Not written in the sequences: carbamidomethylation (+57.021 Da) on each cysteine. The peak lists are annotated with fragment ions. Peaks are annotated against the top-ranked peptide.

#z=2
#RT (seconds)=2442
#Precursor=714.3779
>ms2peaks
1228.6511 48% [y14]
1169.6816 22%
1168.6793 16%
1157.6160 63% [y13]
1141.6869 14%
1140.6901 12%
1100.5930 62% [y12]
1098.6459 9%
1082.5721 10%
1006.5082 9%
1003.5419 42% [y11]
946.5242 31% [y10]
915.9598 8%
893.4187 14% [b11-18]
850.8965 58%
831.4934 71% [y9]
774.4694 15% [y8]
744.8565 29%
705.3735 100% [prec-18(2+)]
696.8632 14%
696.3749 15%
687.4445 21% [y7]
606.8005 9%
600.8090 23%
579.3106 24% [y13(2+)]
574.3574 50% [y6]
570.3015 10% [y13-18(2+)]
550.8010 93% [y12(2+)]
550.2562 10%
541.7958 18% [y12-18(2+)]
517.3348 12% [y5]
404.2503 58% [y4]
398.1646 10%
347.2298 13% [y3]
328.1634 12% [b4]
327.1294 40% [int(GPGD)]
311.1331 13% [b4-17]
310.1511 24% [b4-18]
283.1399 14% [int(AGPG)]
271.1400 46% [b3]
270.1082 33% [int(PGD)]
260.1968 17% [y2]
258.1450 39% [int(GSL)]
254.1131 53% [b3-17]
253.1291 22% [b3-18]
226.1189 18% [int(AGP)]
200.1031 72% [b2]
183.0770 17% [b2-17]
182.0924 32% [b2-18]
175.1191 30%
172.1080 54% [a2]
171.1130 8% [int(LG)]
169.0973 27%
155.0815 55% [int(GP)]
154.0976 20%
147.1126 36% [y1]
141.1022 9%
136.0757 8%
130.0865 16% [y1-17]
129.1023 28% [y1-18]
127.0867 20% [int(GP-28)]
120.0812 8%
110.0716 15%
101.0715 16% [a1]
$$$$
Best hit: QAAGPGDGSLGIGSLK (99%)
PTMs: none
Molecular formula: C60H102N18O22
Monoisotopic mass: 1426.7416 Da
Error: -0.3 ppm
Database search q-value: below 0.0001
Protein: Ferritin (FRAAL4504, Q0RH87)
Location: 117-132
Taxon: Frankia alni
Precursor neutral mass: 1426.741 Da
Order not fixed by the main ion series: Q1-A2

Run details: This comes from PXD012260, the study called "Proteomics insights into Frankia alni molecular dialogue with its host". This one is from Frankia alni ACN14a. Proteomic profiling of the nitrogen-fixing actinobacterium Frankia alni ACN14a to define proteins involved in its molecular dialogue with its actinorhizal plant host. Experimental condition: strain: ACN14a. Cleaved with trypsin. Acquisition instrument: Q Exactive.